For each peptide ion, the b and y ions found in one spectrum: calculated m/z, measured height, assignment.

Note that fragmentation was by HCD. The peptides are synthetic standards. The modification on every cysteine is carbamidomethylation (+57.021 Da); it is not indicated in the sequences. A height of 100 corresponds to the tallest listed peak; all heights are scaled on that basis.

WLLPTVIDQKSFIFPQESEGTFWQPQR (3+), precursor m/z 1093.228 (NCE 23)
175.119	4 <y1>
300.171	100 <b2>
303.178	1 <y2>
400.230	41 <y3>
413.255	43 <b3>
528.289	13 <y4>
611.355	1 <b5>
618.294	1 <y10^2+>
641.364	1 <b11^2+>
682.815	1 <y11^2+>
710.424	9 <b6>
714.368	9 <y5>
714.898	1 <b12^2+>
771.440	2 <b13^2+>
795.371	44 <y13^2+>
823.508	6 <b7>
844.974	4 <b14^2+>
861.437	5 <y6>
868.905	15 <y14^2+>
893.501	1 <b15^2+>
925.447	1 <y15^2+>
938.535	2 <b8>
957.530	1 <b16^2+>
962.484	3 <y7>
1019.506	9 <y8>
1022.051	1 <b17^2+>
1042.497	1 <y17^2+>
1065.567	1 <b18^2+>
1066.593	1 <b9>
1130.088	1 <b19^2+>
1148.548	3 <y9>
1158.599	1 <b20^2+>
1170.574	3 <y19^2+>
1194.688	1 <b10>
1228.088	2 <y20^2+>
1235.580	6 <y10>
1282.657	1 <b22^2+>
1284.630	5 <y21^2+>
1334.164	1 <y22^2+>
1364.623	3 <y11>
1375.697	1 <b23^2+>
1384.688	1 <y23^2+>
1428.789	1 <b12>
1433.214	20 <y24^2+>
1489.756	3 <y25^2+>
1492.682	1 <y12>
1541.873	4 <b13>
1589.734	10 <y13>
1688.941	6 <b14>
1736.803	2 <y14>

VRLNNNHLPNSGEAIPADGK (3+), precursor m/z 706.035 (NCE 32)
147.113	21 <y1>
204.134	26 <y2>
319.161	16 <y3>
424.728	88 <b7^2+>
481.270	15 <b8^2+>
487.251	100 <y5>
578.286	22 <y12^2+>
597.347	8 <b5>
600.335	8 <y6>
671.372	9 <y7>
711.390	52 <b6>
723.366	26 <b13^2+>
758.884	36 <b14^2+>
815.426	12 <b15^2+>
848.449	39 <b7>
857.436	8 <y9>
899.471	6 <b17^2+>
944.468	18 <y10>
961.533	65 <b8>
1058.511	12 <y11>
1155.564	48 <y12>

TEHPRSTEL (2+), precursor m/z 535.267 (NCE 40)
132.102	4 <y1>
231.098	4 <b2>
354.675	5 <b6^2+>
368.156	11 <b3>
405.199	1 <b7^2+>
420.222	11 <y7^2+>
469.720	1 <b8^2+>
605.325	5 <y5>
621.310	1 <b5>
702.378	100 <y6>
708.342	5 <b6>
809.390	1 <b7>
839.437	19 <y7>
938.433	2 <b8>
968.480	1 <y8>

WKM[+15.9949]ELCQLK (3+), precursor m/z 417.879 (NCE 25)
147.113	18 <y1>
194.631	1 <y3^2+>
231.612	1 <b3^2+>
260.197	13 <y2>
274.647	7 <y4^2+>
296.133	3 <b4^2+>
315.182	2 <b2>
331.189	3 <y5^2+>
352.675	5 <b5^2+>
388.255	12 <y3>
432.691	3 <b6^2+>
462.217	1 <b3>
469.228	3 <y7^2+>
496.720	2 <b7^2+>
533.275	73 <y8^2+>
548.286	100 <y4>
553.262	2 <b8^2+>
591.260	11 <b4>
661.370	9 <y5>
704.344	1 <b5>
790.413	5 <y6>
864.374	1 <b6>
937.448	4 <y7>
992.433	1 <b7>